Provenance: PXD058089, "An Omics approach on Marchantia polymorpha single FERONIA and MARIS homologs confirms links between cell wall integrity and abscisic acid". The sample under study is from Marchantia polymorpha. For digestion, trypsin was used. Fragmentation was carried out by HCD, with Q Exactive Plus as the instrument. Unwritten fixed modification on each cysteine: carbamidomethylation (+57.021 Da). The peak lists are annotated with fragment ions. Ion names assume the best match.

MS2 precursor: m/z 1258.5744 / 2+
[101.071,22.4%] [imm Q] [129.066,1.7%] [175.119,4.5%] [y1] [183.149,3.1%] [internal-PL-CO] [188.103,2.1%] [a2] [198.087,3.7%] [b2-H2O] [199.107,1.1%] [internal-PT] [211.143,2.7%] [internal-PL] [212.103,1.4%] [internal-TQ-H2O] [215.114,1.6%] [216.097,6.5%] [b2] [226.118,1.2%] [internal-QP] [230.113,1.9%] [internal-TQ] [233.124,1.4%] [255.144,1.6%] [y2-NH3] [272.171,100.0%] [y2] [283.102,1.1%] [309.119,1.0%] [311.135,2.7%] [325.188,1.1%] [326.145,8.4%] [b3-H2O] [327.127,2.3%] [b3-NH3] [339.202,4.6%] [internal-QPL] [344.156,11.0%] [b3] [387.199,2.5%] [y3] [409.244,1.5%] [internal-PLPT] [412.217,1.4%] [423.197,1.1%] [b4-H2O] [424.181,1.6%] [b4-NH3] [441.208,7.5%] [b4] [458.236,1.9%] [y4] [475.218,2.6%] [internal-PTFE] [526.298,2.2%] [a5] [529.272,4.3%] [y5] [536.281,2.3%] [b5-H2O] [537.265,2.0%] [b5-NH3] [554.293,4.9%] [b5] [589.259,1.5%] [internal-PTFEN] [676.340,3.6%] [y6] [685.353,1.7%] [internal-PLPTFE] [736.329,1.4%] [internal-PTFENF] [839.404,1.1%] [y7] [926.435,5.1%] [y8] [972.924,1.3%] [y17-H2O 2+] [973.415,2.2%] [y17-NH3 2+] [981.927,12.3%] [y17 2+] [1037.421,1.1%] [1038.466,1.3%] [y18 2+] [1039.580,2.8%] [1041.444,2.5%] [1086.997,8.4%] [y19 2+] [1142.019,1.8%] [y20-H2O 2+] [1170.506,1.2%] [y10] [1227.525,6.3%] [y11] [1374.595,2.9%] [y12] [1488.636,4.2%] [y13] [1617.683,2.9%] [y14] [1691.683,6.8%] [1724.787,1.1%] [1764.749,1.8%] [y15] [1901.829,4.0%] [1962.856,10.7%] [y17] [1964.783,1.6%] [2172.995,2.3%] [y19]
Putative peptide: NTQPLPTFENFGEDSYFAADPR
Est. probability: 0.99
Elemental formula: C113H158N28O38; Intensity explained: 90%; Backbone bonds with an ion: 18 of 21; Neutral mass: 2515.134 Da; Stretches of unproven order: N1-T2, P6-T7, E13-D14